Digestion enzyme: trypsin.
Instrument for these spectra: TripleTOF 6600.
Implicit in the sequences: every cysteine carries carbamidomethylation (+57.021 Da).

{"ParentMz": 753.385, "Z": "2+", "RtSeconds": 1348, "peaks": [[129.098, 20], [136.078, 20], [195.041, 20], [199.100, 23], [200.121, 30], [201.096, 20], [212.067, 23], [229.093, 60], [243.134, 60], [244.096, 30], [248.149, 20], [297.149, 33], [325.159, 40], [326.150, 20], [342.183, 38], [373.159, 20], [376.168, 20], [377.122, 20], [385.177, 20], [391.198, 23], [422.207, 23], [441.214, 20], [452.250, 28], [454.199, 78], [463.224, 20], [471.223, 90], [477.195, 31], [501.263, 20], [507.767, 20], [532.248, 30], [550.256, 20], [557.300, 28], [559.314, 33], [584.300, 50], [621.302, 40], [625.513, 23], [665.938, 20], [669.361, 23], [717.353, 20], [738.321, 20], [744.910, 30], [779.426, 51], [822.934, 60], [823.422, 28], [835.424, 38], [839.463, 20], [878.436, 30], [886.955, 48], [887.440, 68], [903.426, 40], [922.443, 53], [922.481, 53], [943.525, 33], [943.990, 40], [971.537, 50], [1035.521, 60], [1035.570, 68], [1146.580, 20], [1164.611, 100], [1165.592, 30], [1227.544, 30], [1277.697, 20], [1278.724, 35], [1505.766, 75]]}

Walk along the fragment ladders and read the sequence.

The precursor has m/z 753.385 and charge 2+, which gives a neutral mass of 1504.755 Da.

y series, C-terminal end first, starting from the mass of water plus a proton (19.018):
y 422.207: +403.189 = a stretch that the mass alone does not identify
y 550.256: +128.049 = Q
y 621.302: +71.046 = A
y 835.424: +214.122 = a gap, perhaps L/I + T
The last y ion falls 670.34 short of MH+, which corresponds to a stretch that the mass alone does not identify

The b series goes from the N-terminus, and its starting value is a proton (1.007):
b2 229.093: +228.086 = a gap, perhaps M + P, or N + N
b3 342.183: +113.090 = L/I
b4 471.223: +129.040 = E
b5 584.300: +113.077 = L/I

Joining the ladders at b 584.300 and y 835.424: 87.05 = S

Result: (228.086 Da)LELS(214.122 Da)AQ(403.189 Da), incomplete where a mass is shown. Any L could be I.

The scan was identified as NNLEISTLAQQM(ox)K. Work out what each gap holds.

228.086 Da is NN, whose residues add up to 228.086.
214.122 Da is TL, whose residues add up to 214.132.
403.189 Da is QM(ox)K, whose residues add up to 403.189.
The peptide's calculated mass is 1504.756 Da.

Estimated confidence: confident, 99%
Fragment ions: 422.21 (y3 +QM(ox)K), 550.26 (y4 +Q), 621.30 (y5 +A), 835.42 (y7 +TL), 922.48 (y8 +S), 1035.57 (y9 +I), 1164.61 (y10 +E), 1277.70 (y11 +L), 229.09 (b2 +NN), 342.18 (b3 +L), 471.22 (b4 +E), 584.30 (b5 +I), 557.30 (y5-CH4SO), 717.35 (y6-NH3), 1146.58 (y10-H2O), 212.07 (b2-NH3), 325.16 (b3-NH3), 454.20 (b4-NH3), 201.10 (a2), 1505.77 (parent)